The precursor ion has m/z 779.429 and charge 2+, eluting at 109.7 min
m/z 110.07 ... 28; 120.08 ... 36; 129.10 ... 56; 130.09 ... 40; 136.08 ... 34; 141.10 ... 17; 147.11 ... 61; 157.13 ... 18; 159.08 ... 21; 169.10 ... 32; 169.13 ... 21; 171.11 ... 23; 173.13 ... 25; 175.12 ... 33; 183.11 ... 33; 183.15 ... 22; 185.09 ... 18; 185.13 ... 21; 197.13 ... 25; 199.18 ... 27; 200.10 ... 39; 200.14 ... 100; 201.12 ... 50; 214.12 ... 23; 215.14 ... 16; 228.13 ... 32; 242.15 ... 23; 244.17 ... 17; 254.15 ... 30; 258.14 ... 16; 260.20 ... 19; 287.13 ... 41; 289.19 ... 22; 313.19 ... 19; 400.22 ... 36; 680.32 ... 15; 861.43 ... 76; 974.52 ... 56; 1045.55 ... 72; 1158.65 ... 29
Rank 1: LSAQLALGENSDVIK (almost certain, 99%)
Monoisotopic mass: 1556.8410 Da | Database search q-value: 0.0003 | Source protein: Aspartate aminotransferase (got-2.2, Q17994) | Position in protein: 93-107 | Species: Caenorhabditis elegans | Neutral mass: 1556.843 Da | Residues the ladder does not order: L1-S2, A3-Q4, G8-V13
Assignments:
m/z 110.07 ... 28 n/a; 120.08 ... 36 n/a; 129.10 ... 56 y1-H2O; 130.09 ... 40 y1-NH3; 136.08 ... 34 n/a; 141.10 ... 17 n/a; 147.11 ... 61 y1; 157.13 ... 18 internal LA-CO; 159.08 ... 21 internal SA; 169.10 ... 32 n/a; 169.13 ... 21 n/a; 171.11 ... 23 internal LG; 173.13 ... 25 a2; 175.12 ... 33 n/a; 183.11 ... 33 b2-H2O; 183.15 ... 22 n/a; 185.09 ... 18 n/a; 185.13 ... 21 internal LA; 197.13 ... 25 n/a; 199.18 ... 27 n/a; 200.10 ... 39 internal AQ; 200.14 ... 100 n/a; 201.12 ... 50 b2; 214.12 ... 23 n/a; 215.14 ... 16 n/a; 228.13 ... 32 n/a; 242.15 ... 23 internal QL; 244.17 ... 17 a3; 254.15 ... 30 b3-H2O; 258.14 ... 16 n/a; 260.20 ... 19 y2; 287.13 ... 41 internal SAQ; 289.19 ... 22 n/a; 313.19 ... 19 internal AQL; 400.22 ... 36 b4; 680.32 ... 15 n/a; 861.43 ... 76 y8; 974.52 ... 56 y9; 1045.55 ... 72 y10; 1158.65 ... 29 y11

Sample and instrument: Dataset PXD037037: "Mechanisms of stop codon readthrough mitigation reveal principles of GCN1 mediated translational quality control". The study's record names Caenorhabditis elegans and Homo sapiens. Digested with trypsin. Instrument: Q Exactive HF (fragmentation by HCD).